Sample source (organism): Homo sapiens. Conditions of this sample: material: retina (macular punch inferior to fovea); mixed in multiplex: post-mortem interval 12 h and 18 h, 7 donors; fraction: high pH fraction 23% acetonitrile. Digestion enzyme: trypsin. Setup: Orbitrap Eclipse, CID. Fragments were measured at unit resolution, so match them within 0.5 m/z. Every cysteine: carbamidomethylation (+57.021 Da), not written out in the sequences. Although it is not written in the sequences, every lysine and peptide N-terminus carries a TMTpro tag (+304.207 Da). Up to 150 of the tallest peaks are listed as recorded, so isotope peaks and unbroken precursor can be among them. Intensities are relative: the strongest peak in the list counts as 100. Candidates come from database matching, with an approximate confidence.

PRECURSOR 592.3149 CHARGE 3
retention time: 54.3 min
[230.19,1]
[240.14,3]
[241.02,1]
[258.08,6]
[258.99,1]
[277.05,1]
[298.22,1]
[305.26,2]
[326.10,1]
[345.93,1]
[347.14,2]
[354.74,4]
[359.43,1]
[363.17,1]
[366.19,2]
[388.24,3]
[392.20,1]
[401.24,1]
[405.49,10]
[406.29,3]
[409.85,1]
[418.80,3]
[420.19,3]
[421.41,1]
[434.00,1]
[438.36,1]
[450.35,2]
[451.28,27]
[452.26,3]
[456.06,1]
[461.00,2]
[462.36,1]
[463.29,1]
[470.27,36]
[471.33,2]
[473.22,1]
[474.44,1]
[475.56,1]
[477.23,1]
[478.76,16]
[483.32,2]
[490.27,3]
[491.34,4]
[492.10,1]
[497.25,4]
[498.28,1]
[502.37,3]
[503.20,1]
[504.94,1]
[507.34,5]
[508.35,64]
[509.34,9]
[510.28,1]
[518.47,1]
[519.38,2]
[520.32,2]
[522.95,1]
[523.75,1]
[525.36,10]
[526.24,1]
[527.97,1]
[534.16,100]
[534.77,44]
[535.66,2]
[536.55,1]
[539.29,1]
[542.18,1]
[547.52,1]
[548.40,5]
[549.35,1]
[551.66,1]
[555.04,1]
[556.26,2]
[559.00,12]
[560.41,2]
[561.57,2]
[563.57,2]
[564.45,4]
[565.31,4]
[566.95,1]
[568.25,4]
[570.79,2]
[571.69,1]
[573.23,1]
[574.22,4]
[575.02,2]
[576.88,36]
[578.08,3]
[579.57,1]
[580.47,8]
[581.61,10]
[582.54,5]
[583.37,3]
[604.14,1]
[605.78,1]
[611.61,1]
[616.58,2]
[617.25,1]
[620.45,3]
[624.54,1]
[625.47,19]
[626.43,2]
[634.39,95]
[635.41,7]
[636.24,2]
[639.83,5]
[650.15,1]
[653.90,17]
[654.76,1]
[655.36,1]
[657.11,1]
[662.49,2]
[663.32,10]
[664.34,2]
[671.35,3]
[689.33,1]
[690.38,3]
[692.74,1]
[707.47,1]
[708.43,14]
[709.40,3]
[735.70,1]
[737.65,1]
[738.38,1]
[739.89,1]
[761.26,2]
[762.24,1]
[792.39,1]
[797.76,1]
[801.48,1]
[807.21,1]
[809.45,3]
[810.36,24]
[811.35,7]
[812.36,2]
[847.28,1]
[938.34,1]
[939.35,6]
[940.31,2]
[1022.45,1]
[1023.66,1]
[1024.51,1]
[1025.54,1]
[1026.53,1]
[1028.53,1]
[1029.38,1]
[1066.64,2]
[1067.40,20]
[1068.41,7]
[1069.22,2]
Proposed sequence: N[Deamidated]GWM[Oxidation]EQISGK - 98%
Formula: C65[13C]14H125N15[15N]4O24S | Error: +0.7 ppm | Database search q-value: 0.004 | From protein: Heterochromatin protein 1-binding protein 3 (HP1BP3, Q5SSJ5) | Protein positions: 394-403 | Species: Homo sapiens | Residues whose order the peaks leave open: G2-W3, I7-S8
Peak assignments: 354.74 y4++ | 418.80 y5++ | 420.19 b1 | 451.28 y1 | 452.26 y1 isotope | 470.27 b5++ | 483.32 y6++ | 490.27 y2-H2O | 508.35 y2 | 509.34 y2 isotope | 525.36 b6-H2O++ | 534.16 b6++ | 581.61 b7-H2O++ | 625.47 b8-H2O++ | 634.39 b8++ | 653.90 b9-H2O++ | 663.32 b3 | 664.34 b3 isotope | 690.38 y4-H2O | 708.43 y4 | 709.40 y4 isotope | 810.36 b4 | 811.35 b4 isotope | 939.35 b5 | 940.31 b5 isotope | 1067.40 b6 | 1068.41 b6 isotope